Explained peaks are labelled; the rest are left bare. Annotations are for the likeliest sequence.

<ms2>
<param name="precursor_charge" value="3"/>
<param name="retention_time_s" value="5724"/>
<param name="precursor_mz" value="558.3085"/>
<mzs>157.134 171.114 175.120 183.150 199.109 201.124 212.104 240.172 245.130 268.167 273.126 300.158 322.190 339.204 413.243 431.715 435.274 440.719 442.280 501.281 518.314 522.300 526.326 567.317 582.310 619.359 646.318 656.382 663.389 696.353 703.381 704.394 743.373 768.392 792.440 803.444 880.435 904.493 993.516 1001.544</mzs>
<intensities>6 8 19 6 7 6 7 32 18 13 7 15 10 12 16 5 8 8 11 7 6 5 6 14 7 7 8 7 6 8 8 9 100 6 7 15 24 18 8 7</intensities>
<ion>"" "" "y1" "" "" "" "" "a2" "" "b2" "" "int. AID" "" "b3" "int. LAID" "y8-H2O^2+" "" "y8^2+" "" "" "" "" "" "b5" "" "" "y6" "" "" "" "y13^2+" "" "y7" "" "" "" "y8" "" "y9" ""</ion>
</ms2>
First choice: (+57.02)-PLAIDLLHPSPASER
Assignment confidence: favoured

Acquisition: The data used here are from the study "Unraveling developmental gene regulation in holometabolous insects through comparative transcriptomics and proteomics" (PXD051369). Sample source (organism): Bombyx mori. Conditions of this sample: material: whole animal; time: egg, freshly laid (white); stage: egg. Digest: trypsin. Spectra from Orbitrap Exploris 480, fragmentation method HCD.